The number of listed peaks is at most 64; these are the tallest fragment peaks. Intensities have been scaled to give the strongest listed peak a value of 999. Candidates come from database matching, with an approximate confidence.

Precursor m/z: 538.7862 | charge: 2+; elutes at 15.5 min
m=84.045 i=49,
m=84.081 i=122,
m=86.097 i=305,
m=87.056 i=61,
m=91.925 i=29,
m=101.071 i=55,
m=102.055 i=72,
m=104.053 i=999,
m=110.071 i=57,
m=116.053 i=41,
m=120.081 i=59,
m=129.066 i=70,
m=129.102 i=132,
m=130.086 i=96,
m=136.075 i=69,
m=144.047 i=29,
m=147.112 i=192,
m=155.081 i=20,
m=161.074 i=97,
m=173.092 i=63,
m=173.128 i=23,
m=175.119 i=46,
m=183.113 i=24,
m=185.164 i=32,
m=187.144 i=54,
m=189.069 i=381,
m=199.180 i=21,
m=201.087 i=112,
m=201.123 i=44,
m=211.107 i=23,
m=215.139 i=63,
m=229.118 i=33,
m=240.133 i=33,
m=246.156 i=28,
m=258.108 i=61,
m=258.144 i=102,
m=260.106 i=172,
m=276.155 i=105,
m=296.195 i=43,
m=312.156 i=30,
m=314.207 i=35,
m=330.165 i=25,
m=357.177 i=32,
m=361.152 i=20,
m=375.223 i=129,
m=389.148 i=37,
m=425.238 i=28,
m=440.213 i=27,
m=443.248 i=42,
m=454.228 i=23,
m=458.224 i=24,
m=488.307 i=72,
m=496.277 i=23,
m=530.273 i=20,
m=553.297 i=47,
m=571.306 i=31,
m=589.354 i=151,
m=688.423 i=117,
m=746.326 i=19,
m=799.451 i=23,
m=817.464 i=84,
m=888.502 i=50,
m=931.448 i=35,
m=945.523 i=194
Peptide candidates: unidentified
Observed mass: 1075.558 Da

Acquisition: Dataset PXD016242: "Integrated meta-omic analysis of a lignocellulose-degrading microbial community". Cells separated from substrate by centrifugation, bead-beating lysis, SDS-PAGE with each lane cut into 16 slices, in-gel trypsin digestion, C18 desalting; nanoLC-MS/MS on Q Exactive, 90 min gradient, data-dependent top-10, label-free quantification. Sample conditions: organism: SEM1b microbial consortium (Ruminiclostridium thermocellum, Coprothermobacter proteolyticus, Methanothermobacter thermautotrophicus and others); material: cells from culture; medium: spruce cellulose medium; time: 18 h. The sample was digested using trypsin. Spectra from Q Exactive, fragmentation method HCD.